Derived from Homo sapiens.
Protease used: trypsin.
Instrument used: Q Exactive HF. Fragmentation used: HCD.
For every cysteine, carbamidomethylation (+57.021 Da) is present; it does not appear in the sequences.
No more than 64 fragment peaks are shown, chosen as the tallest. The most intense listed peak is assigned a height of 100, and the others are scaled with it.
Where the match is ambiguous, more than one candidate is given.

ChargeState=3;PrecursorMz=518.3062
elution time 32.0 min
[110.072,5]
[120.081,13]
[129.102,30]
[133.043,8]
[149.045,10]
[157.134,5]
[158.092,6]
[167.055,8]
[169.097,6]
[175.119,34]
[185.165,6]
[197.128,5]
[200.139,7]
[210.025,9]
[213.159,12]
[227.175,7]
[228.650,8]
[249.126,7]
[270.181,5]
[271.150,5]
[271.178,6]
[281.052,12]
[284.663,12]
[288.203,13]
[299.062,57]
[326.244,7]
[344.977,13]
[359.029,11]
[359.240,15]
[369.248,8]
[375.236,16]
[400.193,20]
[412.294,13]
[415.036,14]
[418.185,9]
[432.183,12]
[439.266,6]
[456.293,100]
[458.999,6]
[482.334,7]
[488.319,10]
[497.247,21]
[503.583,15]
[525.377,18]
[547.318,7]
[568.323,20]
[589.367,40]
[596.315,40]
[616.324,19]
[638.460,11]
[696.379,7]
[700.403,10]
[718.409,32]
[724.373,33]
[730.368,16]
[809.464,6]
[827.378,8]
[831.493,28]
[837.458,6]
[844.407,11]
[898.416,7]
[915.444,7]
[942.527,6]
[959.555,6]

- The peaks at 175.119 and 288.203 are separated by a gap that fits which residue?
  Here the gap is 113.084, a match for leucine or isoleucine (L/I) with its residue mass of 113.084.

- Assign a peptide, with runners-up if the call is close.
  AKLVILANNCPALR
Match probability: 0.99

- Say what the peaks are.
  133.043	C(cam) immonium
158.092	y1-17
175.119	y1
200.139	b2
228.650	y4(2+)
271.178	y2-17
288.203	y2
326.244	int(LVI)
359.240	y3
412.294	b4
439.266	y4-17
456.293	y4
525.377	b5
616.324	y5
638.460	b6
730.368	y6
827.378	y7-17
844.407	y7
898.416	y8-17
915.444	y8

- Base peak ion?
  m/z: 456.293 | Ion: y4 | Description: the last 4 residues (PALR), charge 1+

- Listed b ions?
  b2, b4, b5 and b6.

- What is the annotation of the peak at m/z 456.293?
  You are looking at y4 at m/z 456.293, which corresponds to the last 4 residues (PALR), charge 1+.